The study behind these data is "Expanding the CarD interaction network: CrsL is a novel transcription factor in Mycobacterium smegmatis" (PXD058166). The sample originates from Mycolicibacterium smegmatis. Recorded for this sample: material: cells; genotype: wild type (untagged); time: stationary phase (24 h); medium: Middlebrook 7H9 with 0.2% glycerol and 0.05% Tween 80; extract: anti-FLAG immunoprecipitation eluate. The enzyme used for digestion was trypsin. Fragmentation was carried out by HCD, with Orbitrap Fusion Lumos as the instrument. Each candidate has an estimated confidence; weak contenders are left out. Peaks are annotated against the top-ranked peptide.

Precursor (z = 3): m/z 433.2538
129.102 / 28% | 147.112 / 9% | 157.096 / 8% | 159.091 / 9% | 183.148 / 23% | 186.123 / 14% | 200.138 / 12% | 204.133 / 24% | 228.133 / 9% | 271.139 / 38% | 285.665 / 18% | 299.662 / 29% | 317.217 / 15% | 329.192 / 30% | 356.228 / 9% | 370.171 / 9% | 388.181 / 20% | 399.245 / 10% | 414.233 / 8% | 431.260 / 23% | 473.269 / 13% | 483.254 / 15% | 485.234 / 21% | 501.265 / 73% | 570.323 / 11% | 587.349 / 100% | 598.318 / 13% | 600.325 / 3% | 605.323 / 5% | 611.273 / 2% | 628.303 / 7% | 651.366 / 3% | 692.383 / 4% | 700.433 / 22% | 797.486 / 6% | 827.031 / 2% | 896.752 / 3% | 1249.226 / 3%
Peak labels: [(147.112, "y1 +K"), (204.133, "y2 +G"), (317.217, "y3 +I"), (431.260, "y4 +N"), (587.349, "y6 +GV"), (700.433, "y7 +I"), (797.486, "y8 +P"), (399.245, "y8++"), (186.123, "b2 +GK"), (388.181, "b4 +SD"), (501.265, "b5 +I"), (598.318, "b6 +P"), (299.662, "b6++"), (129.102, "y1-H2O"), (414.233, "y4-NH3"), (570.323, "y6-NH3"), (285.665, "y6-NH3++"), (370.171, "b4-H2O"), (483.254, "b5-H2O"), (473.269, "a5"), (157.096, "int(GV)"), (200.138, "int(NI-CO)"), (228.133, "int(NI)"), (271.139, "int(GVN)")]
Top hit: GKSDIPIGVNIGK
Estimated confidence: 0.99
Next best: n/a
Mods: none | Elemental formula: C57H100N16O18 | Calculated mass: 1296.7402 Da | Error: -0.4 ppm | Backbone bonds with an ion: 9 of 12 | Taxon: Mycolicibacterium smegmatis | Neutral mass: 1296.740 Da | Order not shown by the fragments: G1-K2, S3-D4, G8-V9